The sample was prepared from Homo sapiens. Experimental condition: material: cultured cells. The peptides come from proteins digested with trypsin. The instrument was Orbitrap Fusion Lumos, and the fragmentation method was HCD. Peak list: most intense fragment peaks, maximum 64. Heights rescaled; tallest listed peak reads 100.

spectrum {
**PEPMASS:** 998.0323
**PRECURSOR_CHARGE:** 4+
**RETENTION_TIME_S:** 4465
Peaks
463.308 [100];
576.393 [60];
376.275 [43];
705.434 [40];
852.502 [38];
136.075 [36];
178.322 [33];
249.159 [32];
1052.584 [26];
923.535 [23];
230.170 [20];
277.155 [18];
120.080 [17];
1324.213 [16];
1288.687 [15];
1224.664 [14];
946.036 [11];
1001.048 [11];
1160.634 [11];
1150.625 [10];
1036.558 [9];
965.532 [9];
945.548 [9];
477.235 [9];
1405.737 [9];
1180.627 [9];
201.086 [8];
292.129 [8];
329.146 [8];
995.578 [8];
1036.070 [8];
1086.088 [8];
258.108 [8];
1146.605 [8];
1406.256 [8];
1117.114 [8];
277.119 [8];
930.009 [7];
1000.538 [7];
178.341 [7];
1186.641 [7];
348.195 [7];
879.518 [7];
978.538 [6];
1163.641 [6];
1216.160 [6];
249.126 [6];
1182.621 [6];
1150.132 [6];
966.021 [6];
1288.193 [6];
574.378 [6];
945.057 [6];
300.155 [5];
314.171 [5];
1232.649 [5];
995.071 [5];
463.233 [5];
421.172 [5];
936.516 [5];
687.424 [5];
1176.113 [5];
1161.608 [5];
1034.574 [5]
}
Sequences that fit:
* YLAEVAAGDDK[+229.1629]K[+229.1629]GIVDQSQQAYQEAFEISK[+229.1629] [0.99]
Theoretical neutral mass: 3988.1038 Da
Explained intensity: 66%
Cleavages seen: 13 of 29
Residues whose order the peaks leave open: Y1-L2, V5-I14, D16-Q20, A21-Q23
Peak assignments:
- immonium F, 120.080
- immonium Y, 136.075
- internal-AE, 201.086
- cleaved tag, 230.170
- a2, 249.159
- internal-QE, 258.108
- internal-FE, 277.119
- b2, 277.155
- internal-YQ, 292.129
- internal-AEV, 300.155
- internal-LAE, 314.171
- internal-QEA, 329.146
- b3, 348.195
- y1, 376.275
- internal-YQE, 421.172
- y2, 463.308
- b4, 477.235
- y3, 576.393
- y4-H2O, 687.424
- y4, 705.434
- y5, 852.502
- y6, 923.535
- b14^2, 945.548
- b15^2, 995.071
- b15^2 isotope, 995.578
- y7-H2O, 1034.574
- y7, 1052.584
- b20^2, 1288.193
- b20^2 isotope, 1288.687